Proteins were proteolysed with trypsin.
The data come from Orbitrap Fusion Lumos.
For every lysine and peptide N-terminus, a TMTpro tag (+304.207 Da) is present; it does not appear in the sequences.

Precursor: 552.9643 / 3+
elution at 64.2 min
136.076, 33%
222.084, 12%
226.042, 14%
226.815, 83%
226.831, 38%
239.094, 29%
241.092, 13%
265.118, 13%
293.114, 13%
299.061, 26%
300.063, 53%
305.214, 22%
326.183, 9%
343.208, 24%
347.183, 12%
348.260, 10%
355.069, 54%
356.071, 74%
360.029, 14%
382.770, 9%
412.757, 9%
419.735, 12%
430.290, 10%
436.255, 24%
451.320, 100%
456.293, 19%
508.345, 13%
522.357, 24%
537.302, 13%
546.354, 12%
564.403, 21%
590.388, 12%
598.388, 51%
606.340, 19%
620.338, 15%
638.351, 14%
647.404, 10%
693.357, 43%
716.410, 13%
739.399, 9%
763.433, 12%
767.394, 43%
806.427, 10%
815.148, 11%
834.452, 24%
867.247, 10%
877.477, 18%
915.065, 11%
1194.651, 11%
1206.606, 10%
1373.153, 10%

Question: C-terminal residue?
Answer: Lysine [K].

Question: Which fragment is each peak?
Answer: {"y1+ +K": 451.320, "y2+ +F": 598.388, "b1+ +M": 436.255, "b2+ +T": 537.302, "b3+ +T": 638.351, "b4+ +E": 767.394, "b3-H2O+": 620.338, "a4+": 739.399, "imm Y": 136.076, "cleaved tag": 305.214}

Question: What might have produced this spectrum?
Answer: MTTEYEFK
Probability: 99%

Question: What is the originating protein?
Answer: Acetyltransferase (Bd0335, Q6MQW7), residues 1 to 8.

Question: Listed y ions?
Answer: y1 and y2.

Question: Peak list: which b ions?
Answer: b1, b2, b3 and b4.

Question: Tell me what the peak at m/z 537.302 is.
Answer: m/z 537.302 is assigned as b2+, that is, the first 2 residues (MT), charge 1+.